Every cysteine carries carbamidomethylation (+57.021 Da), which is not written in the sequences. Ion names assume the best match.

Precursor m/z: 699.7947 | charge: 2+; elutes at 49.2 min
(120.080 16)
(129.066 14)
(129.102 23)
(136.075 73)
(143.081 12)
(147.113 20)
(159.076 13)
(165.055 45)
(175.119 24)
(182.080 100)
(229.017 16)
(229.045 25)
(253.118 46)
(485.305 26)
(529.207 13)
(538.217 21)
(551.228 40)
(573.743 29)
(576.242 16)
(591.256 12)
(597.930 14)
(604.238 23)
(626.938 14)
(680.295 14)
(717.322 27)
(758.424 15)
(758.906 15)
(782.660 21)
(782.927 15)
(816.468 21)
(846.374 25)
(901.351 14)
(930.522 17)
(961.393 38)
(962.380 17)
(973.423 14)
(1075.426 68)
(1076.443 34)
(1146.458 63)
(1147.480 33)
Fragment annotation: y1 +Y (182.080) | y2 +A (253.118) | b5 (604.238) | b6 +L (717.322) | b7 +E (846.374) | b8 +D (961.393) | b9 +N (1075.426) | b9 2+ (538.217) | b10 +A (1146.458) | b10 2+ (573.743) | b9-H2O 2+ (529.207) | a5 (576.242) | int(AA) (143.081) | immonium Y (136.075)
Putative peptide: SSEYHLEDNAAY
Chance of being right: 0.99
Mods: none
Monoisotopic mass: 1397.5735 Da
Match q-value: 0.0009
Neutral mass: 1397.575 Da

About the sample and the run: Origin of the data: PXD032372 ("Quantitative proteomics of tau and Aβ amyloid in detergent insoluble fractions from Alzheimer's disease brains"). Source species: Homo sapiens. Proteins were proteolysed with trypsin. Peptides were fragmented with HCD and the spectra were recorded on Orbitrap Eclipse.